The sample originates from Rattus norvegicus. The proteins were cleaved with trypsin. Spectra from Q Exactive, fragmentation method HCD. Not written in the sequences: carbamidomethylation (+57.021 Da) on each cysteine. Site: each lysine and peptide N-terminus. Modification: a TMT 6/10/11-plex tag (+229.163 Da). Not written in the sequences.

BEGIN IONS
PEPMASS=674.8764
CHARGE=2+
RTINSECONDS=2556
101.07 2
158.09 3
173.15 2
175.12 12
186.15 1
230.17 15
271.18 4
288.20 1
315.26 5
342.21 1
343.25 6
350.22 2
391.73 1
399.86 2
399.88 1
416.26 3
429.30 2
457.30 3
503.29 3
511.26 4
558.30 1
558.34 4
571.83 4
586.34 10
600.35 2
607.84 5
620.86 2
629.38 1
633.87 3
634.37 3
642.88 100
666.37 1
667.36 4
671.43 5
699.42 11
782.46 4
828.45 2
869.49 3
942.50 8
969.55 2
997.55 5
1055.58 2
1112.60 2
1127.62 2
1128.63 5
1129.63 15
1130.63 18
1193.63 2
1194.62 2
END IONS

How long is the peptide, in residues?
Residues: 9.

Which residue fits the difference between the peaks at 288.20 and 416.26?
Observed 128.06, residue mass 128.06, matched to glutamine (Q).

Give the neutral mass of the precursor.
1347.738 Da, which is the difference m/z − 1.00728 multiplied by 2.

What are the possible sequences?
LNELM[+15.9949]SQIR 99%

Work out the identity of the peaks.
642.88 p-CH4SO^2, 230.17 whole tag, 175.12 y1, 699.42 b4, 586.34 b3, 942.50 y8-CH4SO, 343.25 b1, 671.43 a4, 315.26 a1, 997.55 b7-CH4SO, 558.34 a3, 782.46 b5-CH4SO, 271.18 y2-NH3, 869.49 b6-CH4SO, 158.09 y1-NH3, 503.29 y4, 457.30 b2, 416.26 y3, 429.30 a2, 828.45 b5-H2O, 101.07 Q immonium, 288.20 y2, 666.37 p-NH3^2